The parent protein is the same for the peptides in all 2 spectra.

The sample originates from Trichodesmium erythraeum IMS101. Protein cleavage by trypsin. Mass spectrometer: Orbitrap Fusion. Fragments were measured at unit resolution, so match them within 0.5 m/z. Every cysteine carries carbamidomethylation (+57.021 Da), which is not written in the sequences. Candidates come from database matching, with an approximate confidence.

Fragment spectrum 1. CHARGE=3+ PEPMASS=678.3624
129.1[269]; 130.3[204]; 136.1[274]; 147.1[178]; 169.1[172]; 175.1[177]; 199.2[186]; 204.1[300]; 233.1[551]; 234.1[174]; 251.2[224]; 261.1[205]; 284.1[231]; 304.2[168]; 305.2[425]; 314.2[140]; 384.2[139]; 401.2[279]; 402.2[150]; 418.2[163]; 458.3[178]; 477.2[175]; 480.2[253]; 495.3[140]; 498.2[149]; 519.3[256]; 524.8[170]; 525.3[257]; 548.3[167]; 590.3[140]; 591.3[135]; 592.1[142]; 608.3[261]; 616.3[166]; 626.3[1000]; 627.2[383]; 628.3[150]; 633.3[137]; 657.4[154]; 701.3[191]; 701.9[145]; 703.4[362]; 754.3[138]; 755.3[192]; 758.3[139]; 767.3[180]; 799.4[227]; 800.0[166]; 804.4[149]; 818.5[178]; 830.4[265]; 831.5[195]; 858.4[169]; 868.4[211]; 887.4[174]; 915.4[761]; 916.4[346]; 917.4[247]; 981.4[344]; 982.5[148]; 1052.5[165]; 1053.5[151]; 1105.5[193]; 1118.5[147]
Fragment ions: 147.1 y1 | 204.1 y2 | 305.2 y3 | 418.2 y4 | 519.3 y5 | 703.4 y7 | 818.5 y8 | 458.3 y9++ | 1052.5 y10 | 830.4 y15++ | 261.1 b2 | 755.3 b6 | 868.4 b7 | 981.4 b8 | 1118.5 b9 | 608.3 b10++ | 701.3 b12++ | 758.3 b13++ | 129.1 y1-H2O | 799.4 b14-H2O++ | 233.1 a2 | 915.4 y9 or b16++ | 982.5 b8 isotope
Call: M[Oxidation]LLEHDLLHPDALTITGK (high, 99%)

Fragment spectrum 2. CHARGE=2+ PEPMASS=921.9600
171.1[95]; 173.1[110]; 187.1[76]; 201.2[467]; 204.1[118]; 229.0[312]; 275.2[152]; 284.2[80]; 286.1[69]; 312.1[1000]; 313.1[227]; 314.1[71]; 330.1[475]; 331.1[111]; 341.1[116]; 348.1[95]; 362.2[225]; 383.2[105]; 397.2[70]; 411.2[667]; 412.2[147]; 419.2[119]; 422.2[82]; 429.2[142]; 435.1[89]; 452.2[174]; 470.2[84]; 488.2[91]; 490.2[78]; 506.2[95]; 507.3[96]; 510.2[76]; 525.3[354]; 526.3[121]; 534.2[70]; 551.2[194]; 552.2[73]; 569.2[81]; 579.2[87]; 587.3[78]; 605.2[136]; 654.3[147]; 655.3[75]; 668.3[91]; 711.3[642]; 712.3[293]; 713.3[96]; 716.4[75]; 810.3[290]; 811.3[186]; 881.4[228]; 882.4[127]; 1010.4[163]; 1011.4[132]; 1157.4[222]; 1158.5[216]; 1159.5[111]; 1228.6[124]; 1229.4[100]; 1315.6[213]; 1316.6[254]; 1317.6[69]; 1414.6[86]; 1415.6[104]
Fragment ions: 204.1 y2 | 275.2 y3 | 362.2 y4 | 525.3 y5 | 654.3 y6 | 711.3 y7 | 810.3 y8 | 881.4 y9 | 1010.4 y10 | 506.2 y10++ | 1157.4 y11 | 579.2 y11++ | 1228.6 y12 | 1315.6 y13 | 1414.6 y14 | 229.0 b2 | 330.1 b3 | 429.2 b4 | 187.1 y2-NH3 | 507.3 y5-H2O | 312.1 b3-H2O | 411.2 b4-H2O | 510.2 b5-H2O | 668.3 b7-H2O | 201.2 a2 | 587.3 a6 | 412.2 b4-H2O isotope | 526.3 y5 isotope | 655.3 y6 isotope | 712.3 y7 isotope | 811.3 y8 isotope | 882.4 y9 isotope | 1011.4 y10 isotope | 1229.4 y12 isotope
Call: DLTVVSAFEAVGEYSAGK (high, 99%)

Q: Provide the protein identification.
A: Dihydroxy-acid dehydratase (ilvD, Q11AD1).

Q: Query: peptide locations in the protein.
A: DLTVVSAFEAVGEYSAGK (158-175), MLLEHDLLHPDALTITGK (330-347).

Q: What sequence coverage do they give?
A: In residues: 36 of 561, or 6%.